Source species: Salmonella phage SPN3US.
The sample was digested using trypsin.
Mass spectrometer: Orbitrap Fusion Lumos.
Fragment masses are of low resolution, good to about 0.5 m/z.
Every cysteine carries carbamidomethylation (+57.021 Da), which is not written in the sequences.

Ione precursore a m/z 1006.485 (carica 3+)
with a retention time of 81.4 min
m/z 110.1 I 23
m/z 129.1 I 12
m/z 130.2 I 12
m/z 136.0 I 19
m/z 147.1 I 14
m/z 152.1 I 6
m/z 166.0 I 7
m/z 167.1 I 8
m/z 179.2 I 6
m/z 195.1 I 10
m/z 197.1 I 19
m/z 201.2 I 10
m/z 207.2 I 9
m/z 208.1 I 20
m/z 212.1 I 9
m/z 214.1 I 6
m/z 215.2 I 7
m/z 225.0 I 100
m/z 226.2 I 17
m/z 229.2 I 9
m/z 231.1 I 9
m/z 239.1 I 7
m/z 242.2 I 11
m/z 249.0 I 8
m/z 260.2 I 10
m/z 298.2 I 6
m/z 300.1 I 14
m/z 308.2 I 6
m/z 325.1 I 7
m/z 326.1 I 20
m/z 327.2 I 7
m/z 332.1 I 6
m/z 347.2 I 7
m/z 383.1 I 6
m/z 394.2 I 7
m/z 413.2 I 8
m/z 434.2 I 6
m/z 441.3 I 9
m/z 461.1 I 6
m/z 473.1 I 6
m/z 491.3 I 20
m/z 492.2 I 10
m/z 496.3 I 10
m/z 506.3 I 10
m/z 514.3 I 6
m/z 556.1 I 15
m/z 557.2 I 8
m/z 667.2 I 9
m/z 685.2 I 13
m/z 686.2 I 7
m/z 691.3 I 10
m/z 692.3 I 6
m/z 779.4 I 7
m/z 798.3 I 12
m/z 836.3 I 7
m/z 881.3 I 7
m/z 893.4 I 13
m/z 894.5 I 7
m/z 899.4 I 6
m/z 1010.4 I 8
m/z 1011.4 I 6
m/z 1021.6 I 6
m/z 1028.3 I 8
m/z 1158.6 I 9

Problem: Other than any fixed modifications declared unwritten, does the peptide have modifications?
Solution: No, nothing to report.

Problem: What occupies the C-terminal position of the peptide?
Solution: Lysine, written K.

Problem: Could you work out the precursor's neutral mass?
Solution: 3016.433 Da, from (m/z − 1.00728) × 3.

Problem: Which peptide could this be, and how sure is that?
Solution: SHTDDELTEYLQQLGEHQTTSIGSSLK (99%)

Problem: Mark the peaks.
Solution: imm(H) = 110.1, y1-18 = 129.1, imm(Y) = 136.0, y1 = 147.1, a2 = 197.1, b2 = 225.0, y2-18 = 242.2, y2 = 260.2, a3 = 298.2, b3 = 326.1, y3 = 347.2, a4 = 413.2, y4 = 434.2, b4 or b8-18^2+ = 441.3, y5-18 = 473.1, y5 = 491.3, b5 = 556.1, b6-18 = 667.2, b6 = 685.2, b6 iso1 = 686.2, y7 = 691.3, b7 = 798.3, b8-18 = 881.3, y9 = 893.4, y9 iso1 = 894.5, b8 = 899.4, b9-18 = 1010.4, y10 = 1021.6, b9 = 1028.3, y11 = 1158.6

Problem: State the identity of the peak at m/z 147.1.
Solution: m/z 147.1 is assigned as y1, that is, the last residue (K), charge 1+.